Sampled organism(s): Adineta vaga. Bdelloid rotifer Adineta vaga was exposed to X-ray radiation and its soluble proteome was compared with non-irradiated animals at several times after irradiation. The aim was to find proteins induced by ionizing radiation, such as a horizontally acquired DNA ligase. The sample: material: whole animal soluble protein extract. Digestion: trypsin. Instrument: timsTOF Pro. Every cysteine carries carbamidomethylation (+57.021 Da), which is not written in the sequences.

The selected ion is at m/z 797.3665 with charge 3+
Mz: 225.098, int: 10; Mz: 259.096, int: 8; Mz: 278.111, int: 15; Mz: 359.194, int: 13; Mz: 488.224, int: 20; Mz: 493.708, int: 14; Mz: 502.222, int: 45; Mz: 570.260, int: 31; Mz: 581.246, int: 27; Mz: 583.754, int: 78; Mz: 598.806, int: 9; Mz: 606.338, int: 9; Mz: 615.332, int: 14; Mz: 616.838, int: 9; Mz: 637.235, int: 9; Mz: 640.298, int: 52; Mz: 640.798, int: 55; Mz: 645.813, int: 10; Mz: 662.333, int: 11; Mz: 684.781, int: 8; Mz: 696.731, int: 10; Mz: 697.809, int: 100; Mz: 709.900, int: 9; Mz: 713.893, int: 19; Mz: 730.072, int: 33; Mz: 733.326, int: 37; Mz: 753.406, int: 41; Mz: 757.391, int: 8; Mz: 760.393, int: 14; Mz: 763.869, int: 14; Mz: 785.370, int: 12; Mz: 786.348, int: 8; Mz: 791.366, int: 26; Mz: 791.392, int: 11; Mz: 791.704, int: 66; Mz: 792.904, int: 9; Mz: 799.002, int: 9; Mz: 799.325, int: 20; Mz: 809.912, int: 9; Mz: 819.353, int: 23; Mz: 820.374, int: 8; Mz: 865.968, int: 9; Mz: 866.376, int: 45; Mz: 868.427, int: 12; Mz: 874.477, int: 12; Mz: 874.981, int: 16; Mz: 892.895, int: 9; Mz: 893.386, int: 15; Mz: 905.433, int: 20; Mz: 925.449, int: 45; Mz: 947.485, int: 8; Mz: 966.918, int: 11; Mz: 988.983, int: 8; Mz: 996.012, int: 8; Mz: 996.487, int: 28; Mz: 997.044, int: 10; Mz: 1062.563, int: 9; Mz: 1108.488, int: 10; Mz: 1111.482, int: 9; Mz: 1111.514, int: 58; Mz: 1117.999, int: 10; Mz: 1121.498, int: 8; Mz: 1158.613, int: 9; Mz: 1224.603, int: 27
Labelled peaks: 225.098 is b4-NH3++, 493.708 is b9-NH3++, 502.222 is b9++, 581.246 is b5, 583.754 is b10++, 606.338 is y5, 640.298 is b11++, 640.798 is b11++ isotope, 697.809 is b12++, 733.326 is b13++, 753.406 is y6, 791.366 is precursor-H2O+++, 791.704 is precursor-H2O+++ isotope, 819.353 is b15++, 820.374 is y14++, 866.376 is b8, 868.427 is y7, 892.895 is b16++, 905.433 is y16++, 925.449 is y8, 996.487 is y9, 1108.488 is b20++, 1111.514 is y10, 1224.603 is y11
Call: RGHDDLGDHYLDAGDFFNAVR, very high, 99%
PTMs: none
Theoretical neutral mass: 2389.0836 Da